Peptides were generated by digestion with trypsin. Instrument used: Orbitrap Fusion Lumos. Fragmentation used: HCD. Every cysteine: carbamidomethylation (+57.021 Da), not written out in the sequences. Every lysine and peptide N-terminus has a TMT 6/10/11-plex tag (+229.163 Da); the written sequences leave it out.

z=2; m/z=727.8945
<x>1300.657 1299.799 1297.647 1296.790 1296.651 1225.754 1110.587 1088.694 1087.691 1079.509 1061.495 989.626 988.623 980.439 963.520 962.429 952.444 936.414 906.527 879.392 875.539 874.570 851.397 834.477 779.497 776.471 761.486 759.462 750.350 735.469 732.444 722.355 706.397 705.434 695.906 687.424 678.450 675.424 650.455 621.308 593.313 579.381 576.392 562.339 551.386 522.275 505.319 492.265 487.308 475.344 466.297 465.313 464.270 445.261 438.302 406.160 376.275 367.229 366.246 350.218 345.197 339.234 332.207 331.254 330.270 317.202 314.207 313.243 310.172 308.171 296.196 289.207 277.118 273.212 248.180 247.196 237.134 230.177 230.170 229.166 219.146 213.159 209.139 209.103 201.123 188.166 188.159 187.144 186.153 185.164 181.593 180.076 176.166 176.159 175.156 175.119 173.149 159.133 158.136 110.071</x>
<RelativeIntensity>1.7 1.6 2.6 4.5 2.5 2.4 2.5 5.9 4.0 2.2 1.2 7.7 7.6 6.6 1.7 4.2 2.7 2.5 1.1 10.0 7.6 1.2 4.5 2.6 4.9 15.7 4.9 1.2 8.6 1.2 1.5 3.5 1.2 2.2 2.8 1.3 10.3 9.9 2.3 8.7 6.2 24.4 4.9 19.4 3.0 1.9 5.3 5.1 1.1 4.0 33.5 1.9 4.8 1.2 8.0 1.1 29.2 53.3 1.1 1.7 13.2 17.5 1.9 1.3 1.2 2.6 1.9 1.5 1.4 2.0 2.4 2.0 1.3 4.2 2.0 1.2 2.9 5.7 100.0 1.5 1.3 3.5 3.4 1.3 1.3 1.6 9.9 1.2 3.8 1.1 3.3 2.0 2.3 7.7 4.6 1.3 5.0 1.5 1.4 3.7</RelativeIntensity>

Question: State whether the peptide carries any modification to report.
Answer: No reportable modification.

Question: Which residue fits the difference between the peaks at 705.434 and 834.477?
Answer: Observed difference: 129.043. Matching residue: glutamate (E). Residue mass: 129.043.

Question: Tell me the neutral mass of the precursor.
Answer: The neutral mass is 1453.774 Da, from (m/z − 1.00728) × 2.

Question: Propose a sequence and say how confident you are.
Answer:
1. DFEEETVK (almost certain, 99%)

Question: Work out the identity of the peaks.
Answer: 230.17 -> cleaved tag, 376.28 -> y1, 345.20 -> b1, 879.39 -> b5, 621.31 -> b3, 750.35 -> b4, 980.44 -> b6, 593.31 -> a3, 492.27 -> b2, 576.39 -> y3, 464.27 -> a2, 851.40 -> a5, 962.43 -> b6-H2O, 475.34 -> y2, 722.36 -> a4, 952.44 -> a6, 834.48 -> y5, 317.20 -> a1, 1110.59 -> y7, 705.43 -> y4, 1079.51 -> b7, 963.52 -> y6, 687.42 -> y4-H2O, 1061.50 -> b7-H2O
Probable second peptide in the scan: HVLVTLGEK, charge 2, m/z 727.46; its peaks: 466.30 -> b2, 505.32 -> y2, 562.34 -> y3, 579.38 -> b3, 675.42 -> y4, 678.45 -> b4, 776.47 -> y5, 779.50 -> b5, 875.54 -> y6, 988.62 -> y7, 1087.69 -> y8